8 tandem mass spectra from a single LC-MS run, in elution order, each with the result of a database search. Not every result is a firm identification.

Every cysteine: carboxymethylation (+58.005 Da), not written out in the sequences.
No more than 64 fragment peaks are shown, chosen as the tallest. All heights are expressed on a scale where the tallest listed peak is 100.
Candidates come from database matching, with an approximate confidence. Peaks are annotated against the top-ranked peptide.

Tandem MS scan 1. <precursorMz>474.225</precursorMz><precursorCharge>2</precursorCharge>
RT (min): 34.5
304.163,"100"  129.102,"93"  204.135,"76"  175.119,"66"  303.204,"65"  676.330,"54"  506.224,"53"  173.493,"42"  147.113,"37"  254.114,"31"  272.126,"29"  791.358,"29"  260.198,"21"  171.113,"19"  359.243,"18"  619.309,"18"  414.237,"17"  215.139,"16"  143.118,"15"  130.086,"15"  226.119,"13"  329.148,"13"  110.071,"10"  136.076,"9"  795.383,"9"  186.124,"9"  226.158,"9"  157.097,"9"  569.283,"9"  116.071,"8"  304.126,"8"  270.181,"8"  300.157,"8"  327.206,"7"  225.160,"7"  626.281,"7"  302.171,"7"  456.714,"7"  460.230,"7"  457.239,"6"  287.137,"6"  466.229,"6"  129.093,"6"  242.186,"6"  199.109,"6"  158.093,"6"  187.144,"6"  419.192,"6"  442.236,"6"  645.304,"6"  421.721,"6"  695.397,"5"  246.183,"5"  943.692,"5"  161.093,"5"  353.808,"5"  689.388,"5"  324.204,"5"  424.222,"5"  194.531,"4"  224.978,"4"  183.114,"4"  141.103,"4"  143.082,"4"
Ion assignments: y1 +R at 175.12, y2 +E at 304.16, y3 +D at 419.19, y4 +S at 506.22, y5 +L at 619.31, y6 +G at 676.33, y7 +D at 791.36, b1 +(fo)-K at 157.10, b2 +D at 272.13, b3 +G at 329.15, b4 +L at 442.24, y1-NH3 at 158.09, y2-NH3 at 287.14, b2-H2O at 254.11, b4-H2O at 424.22, b6-H2O at 626.28, a1 at 129.10, a4 at 414.24, internal GL-CO at 143.12, internal GL at 171.11
ID: (fo)-KDGLSDER 90%
Formula: C37H62N12O17
Backbone bonds with an ion: 7 of 7
Source protein: Ribosomal RNA processing protein 1 homolog B (RRP1B, Q14684)
Protein's organism: Homo sapiens

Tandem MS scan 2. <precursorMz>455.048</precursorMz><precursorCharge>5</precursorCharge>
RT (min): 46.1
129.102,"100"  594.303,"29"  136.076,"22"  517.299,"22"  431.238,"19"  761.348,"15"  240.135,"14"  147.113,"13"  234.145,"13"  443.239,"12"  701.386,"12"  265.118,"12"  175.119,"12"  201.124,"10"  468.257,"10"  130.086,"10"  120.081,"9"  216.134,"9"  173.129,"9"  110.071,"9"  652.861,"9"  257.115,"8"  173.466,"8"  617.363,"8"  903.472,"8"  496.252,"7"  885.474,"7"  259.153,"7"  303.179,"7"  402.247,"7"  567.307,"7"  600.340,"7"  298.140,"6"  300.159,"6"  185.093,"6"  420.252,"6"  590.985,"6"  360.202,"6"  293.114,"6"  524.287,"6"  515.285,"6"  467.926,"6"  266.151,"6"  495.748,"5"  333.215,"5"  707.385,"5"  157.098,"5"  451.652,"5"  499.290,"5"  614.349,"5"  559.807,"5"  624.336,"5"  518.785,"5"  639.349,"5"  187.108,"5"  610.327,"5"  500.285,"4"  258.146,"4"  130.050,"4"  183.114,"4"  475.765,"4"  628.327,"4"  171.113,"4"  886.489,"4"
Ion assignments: y1 +K at 147.11, y2 +S at 234.15, y3 +V at 333.22, y4 +S at 420.25, y5 +P at 517.30, y5++ at 259.15, y8 +EEK at 903.47, y10++ +SK at 559.81, y12++ +SV at 652.86, y13++ +P at 701.39, y13+++ at 467.93, y17+++ at 639.35, b2 +(fo)-VE at 257.12, y1-H2O at 129.10, y1-NH3 at 130.09, y2-H2O at 216.13, y5-H2O at 499.29, y8-H2O at 885.47, y8-H2O++ at 443.24, y11-H2O++ at 600.34, internal KEEK at 515.29, internal PSVSKE at 628.33
ID: (fo)-VEVKEEKPSVSKEEKPSVSK 85%
Formula: C98H167N25O36
Backbone bonds with an ion: 11 of 19
Source protein: Band 4.1-like protein 2 (EPB41L2, O43491)
Protein's organism: Homo sapiens

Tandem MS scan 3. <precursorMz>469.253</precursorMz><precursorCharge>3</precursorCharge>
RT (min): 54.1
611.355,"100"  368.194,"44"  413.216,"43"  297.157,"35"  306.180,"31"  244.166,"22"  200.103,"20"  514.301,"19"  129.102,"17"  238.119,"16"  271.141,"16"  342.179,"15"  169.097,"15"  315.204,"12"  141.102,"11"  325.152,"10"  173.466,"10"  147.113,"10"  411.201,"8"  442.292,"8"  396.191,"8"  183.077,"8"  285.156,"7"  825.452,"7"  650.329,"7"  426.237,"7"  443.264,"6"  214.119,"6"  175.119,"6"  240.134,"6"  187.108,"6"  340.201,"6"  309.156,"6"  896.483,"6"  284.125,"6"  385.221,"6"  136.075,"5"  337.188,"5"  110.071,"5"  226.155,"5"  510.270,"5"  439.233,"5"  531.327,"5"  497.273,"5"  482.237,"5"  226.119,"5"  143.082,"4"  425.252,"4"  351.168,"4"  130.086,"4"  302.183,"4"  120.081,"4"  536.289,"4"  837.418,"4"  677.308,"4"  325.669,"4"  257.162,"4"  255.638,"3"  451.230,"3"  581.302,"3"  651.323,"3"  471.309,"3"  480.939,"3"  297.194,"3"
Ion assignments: y1 +K at 147.11, y2 +P at 244.17, y3 +A at 315.20, y4 +Q at 443.26, y5 +A at 514.30, y6 +P at 611.36, y6++ at 306.18, y8 +S(fo)V at 825.45, y9 +A at 896.48, y10++ +P at 497.27, b2 +AQ at 200.10, b3 +A at 271.14, b4 +A at 342.18, b5 +A at 413.22, b6 +P at 510.27, b7 +A at 581.30, y1-H2O at 129.10, y1-NH3 at 130.09, y2-H2O at 226.16, y3-H2O at 297.19, y4-H2O at 425.25, y4-NH3 at 426.24, b2-NH3 at 183.08, b4-NH3 at 325.15, b5-NH3 at 396.19, a5 at 385.22, internal AP-CO at 141.10, internal AA at 143.08, internal AP at 169.10, internal AAA at 214.12, internal AAP at 240.13, internal PAS(fo) at 284.13, internal PAQ at 297.16, internal PAQA at 368.19
ID: AQAAAPAS(fo)VPAQAPK 75%

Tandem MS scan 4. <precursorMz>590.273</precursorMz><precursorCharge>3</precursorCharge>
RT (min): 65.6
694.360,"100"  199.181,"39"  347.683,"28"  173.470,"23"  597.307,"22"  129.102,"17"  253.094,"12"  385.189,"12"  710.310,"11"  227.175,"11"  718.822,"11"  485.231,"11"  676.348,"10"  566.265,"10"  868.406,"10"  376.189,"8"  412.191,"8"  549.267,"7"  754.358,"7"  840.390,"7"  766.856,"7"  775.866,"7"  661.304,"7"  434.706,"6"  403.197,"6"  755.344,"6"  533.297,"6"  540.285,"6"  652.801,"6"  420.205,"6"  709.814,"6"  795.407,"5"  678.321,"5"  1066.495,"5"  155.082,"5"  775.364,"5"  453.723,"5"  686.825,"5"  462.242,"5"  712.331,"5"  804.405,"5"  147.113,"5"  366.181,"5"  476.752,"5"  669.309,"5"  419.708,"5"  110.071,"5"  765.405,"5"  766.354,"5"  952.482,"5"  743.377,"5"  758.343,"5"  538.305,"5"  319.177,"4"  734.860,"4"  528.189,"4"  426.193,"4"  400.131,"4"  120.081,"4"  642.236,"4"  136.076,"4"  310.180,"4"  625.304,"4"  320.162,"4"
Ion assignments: nothing assigned
ID: unknown

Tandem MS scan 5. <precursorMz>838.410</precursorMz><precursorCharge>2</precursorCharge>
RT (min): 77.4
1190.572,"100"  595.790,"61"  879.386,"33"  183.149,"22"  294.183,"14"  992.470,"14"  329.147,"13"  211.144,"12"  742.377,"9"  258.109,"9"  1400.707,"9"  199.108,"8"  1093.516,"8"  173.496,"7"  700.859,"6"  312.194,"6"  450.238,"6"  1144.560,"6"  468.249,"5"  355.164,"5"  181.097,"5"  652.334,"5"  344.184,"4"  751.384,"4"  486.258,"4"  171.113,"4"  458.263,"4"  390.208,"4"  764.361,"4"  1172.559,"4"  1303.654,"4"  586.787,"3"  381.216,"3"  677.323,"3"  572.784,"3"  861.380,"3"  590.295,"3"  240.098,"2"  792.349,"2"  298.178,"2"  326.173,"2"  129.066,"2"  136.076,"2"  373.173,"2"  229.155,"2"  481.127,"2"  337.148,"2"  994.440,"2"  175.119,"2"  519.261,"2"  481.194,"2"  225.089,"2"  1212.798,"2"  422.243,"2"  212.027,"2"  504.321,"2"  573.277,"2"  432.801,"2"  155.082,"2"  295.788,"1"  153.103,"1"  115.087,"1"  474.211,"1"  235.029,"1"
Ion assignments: y1 +R at 175.12, y3 +NT at 390.21, y4 +E at 519.26, y5 +A at 590.30, y6 +S at 677.32, y7 +S at 764.36, y8 +S(fo) at 879.39, y9 +I at 992.47, y10 +T at 1093.52, y11 +P at 1190.57, y11++ at 595.79, y12 +L at 1303.65, y12++ at 652.33, y13 +P at 1400.71, y13++ at 700.86, y14++ +T at 751.38, b4 at 373.17, b5 +L at 486.26, y8-H2O at 861.38, y11-H2O at 1172.56, y11-H2O++ at 586.79, y14-H2O++ at 742.38, b3-H2O at 258.11, b4-H2O at 355.16, b5-H2O at 468.25, a5 at 458.26, internal TP-CO at 171.11, internal TP-H2O at 181.10, internal PL-CO at 183.15, internal TP at 199.11, internal PL at 211.14, internal TPL-H2O at 294.18, internal TPL at 312.19
ID: SSTPLPTIS(fo)SSAENTR 50% or SSTPLPTISS(fo)SAENTR 40%
Localization is not certain.
Source protein: Lamina-associated polypeptide 2, isoform alpha (TMPO, P42166)
Protein's organism: Homo sapiens

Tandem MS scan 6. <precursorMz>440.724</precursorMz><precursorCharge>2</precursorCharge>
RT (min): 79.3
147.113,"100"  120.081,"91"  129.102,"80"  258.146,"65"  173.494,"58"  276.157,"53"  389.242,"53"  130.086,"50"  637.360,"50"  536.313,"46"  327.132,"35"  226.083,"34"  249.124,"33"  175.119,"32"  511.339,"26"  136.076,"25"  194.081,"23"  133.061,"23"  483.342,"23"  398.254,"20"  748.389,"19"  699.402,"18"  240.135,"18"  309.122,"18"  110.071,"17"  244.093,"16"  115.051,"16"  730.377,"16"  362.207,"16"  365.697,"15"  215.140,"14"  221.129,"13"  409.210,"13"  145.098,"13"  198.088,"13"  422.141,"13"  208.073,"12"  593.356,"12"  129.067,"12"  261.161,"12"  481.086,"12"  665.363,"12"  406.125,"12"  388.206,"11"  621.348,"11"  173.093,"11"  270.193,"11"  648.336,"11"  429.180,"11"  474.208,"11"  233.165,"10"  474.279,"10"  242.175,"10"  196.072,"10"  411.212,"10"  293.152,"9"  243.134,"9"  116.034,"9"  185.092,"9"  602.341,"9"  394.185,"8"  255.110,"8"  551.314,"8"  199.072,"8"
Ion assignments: y1 +K at 147.11, y2 +E at 276.16, y3 +L at 389.24, y4 +F at 536.31, y5 +T at 637.36, b1 +(fo)-S at 116.03, b2 +Q at 244.09, y1-H2O at 129.10, y1-NH3 at 130.09, y2-H2O at 258.15, y6-NH3 at 748.39, b2-H2O at 226.08, b3-H2O at 327.13, b4-H2O at 474.21, internal LE-CO at 215.14, internal TF-CO at 221.13, internal FL-CO at 233.17, internal LE at 243.13, internal TF at 249.12, internal FL at 261.16, internal TFL at 362.21, immonium F at 120.08
ID: (fo)-SQTFLEK 90%
Formula: C39H61N9O14
Backbone bonds with an ion: 6 of 6
Source protein: Torsin-1A-interacting protein 1 (TOR1AIP1, Q5JTV8)
Protein's organism: Homo sapiens

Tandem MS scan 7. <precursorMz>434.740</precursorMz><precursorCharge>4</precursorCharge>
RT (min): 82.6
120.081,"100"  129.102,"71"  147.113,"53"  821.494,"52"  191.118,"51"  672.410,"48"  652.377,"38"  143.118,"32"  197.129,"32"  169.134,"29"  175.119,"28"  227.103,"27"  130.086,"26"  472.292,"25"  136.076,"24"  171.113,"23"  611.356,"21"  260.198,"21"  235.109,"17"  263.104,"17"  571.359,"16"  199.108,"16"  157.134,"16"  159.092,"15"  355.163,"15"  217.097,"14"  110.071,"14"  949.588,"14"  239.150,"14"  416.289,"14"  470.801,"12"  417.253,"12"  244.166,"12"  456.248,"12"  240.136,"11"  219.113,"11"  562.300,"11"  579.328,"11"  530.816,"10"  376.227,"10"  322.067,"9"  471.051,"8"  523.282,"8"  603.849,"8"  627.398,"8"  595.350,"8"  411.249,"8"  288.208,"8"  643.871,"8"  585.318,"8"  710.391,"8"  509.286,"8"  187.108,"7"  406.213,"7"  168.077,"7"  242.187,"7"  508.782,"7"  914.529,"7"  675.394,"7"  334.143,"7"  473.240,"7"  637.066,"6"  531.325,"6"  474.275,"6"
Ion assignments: nothing assigned
ID: no peptide assigned

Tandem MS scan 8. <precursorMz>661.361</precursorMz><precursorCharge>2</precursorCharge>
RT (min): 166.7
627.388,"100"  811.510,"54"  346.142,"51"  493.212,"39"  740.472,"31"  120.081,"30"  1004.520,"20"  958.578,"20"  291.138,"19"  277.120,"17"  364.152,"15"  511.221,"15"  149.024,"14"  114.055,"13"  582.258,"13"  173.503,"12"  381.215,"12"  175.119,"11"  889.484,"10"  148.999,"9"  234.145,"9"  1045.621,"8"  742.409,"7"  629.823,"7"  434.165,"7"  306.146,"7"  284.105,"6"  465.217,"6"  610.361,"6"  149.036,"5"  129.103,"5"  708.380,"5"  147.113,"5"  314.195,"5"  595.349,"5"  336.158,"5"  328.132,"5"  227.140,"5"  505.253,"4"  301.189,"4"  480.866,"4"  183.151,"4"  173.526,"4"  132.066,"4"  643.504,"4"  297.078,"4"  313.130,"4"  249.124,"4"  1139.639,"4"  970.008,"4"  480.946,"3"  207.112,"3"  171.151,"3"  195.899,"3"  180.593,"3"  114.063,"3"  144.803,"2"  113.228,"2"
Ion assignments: y1 +R at 175.12, y5 at 627.39, y5++ at 314.20, y6 +I at 740.47, y7 +A at 811.51, y8 +F at 958.58, y9 +S at 1045.62, b2 +(fo)-TF at 277.12, b3 +S at 364.15, b4 +F at 511.22, b5 +A at 582.26, y5-NH3 at 610.36, b3-H2O at 346.14, b4-H2O at 493.21, a2 at 249.12, a3 at 336.16, internal SFA at 306.15, immonium F at 120.08
ID: (fo)-TFSFAIPLIER 90%
Formula: C63H96N14O17
Backbone bonds with an ion: 6 of 10
Source protein: ATP-dependent RNA helicase DDX50 (DDX50, Q9BQ39)
Protein's organism: Homo sapiens

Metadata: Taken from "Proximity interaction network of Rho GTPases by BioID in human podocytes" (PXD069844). Derived from Homo sapiens. Sample details: material: immortalized podocytes, streptavidin pulldown; treatment: BioID bait Cdc42; genotype: wild type. Enzymatic digestion was performed using trypsin. The spectra were recorded on Orbitrap Fusion.